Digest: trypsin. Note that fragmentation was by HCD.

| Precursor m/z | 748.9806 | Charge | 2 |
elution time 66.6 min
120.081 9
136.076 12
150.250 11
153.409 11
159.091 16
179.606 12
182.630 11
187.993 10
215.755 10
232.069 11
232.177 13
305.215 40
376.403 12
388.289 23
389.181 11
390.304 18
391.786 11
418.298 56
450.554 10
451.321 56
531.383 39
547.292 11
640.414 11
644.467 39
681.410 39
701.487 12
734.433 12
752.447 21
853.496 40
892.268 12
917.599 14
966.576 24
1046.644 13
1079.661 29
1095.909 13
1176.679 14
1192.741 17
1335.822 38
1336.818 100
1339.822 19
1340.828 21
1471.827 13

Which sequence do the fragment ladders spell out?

Precursor m/z 748.9806, charge 2+, neutral mass 1495.947 Da.

Here is the y series, read from the C-terminus and starting from water plus a proton (19.018):
y1 451.321: +432.303 = K(+304.21)
y3 681.410: +230.089 = a gap (could be E + T, or M + V, in either order)
y4 752.447: +71.037 = A
y5 853.496: +101.049 = T
y6 966.576: +113.080 = L/I
y7 1079.661: +113.085 = L/I
Subtract the last y ion from the whole peptide (MH+): 417.29 = L/I with the terminal +304.21

b series, N-terminal residue first, counted from a proton (1.007):
b1 418.298: +417.291 = L/I with the terminal +304.21
b2 531.383: +113.085 = L/I
b3 644.467: +113.084 = L/I
b 917.599: +273.132 = a gap (could be C(+57.02) + L/I, in either order)
b 1046.644: +129.045 = E
From the last b ion up to MH+ less water: 432.30 = K(+304.21)

The complement of y 681.410 lies 101.05 from b 917.599: T

The matched sequence, (+304.21)-LLLTATEK(+304.21), has a theoretical mass of 1495.947 Da. Caveat: nothing in these steps tells L from I.

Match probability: 99%
Peak annotations: 305.215 -> intact tag | 390.304 -> a1 | 418.298 -> b1 | 451.321 -> y1 | 531.383 -> b2 | 644.467 -> b3 | 681.410 -> y3 | 734.433 -> y4-H2O | 752.447 -> y4 | 853.496 -> y5 | 917.599 -> b6 | 966.576 -> y6 | 1046.644 -> b7 | 1079.661 -> y7